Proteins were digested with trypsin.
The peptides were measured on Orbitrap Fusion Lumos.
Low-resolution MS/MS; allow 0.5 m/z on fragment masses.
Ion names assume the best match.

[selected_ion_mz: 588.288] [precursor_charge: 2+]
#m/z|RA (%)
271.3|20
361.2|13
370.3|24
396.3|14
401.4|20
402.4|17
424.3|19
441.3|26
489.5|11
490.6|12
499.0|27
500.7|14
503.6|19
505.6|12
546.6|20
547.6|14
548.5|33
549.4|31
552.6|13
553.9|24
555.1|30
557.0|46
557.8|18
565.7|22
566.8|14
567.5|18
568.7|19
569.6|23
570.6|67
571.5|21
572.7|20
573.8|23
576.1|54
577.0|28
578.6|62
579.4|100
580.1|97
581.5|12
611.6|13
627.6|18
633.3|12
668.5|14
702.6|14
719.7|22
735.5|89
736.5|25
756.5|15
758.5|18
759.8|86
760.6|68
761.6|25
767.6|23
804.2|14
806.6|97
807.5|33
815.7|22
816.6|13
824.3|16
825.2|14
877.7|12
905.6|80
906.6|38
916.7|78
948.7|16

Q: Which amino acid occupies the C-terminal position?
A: Residue: lysine (K).

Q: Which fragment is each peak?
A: b(3) (271.3); b(4) (370.3); b(5)-NH3 (424.3); b(5) (441.3); y(5) (549.4); prec-H2O²⁺ (579.4); b(6) (627.6); y(6) (735.5); y(6) isotope (736.5); b(7) (756.5); y(7) (806.6); y(7) isotope (807.5); y(8) (905.6); y(8) isotope (906.6)

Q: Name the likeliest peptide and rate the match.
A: GNVVAWETDGK
How sure: 99%

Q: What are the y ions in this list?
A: y5, y6, y7 and y8.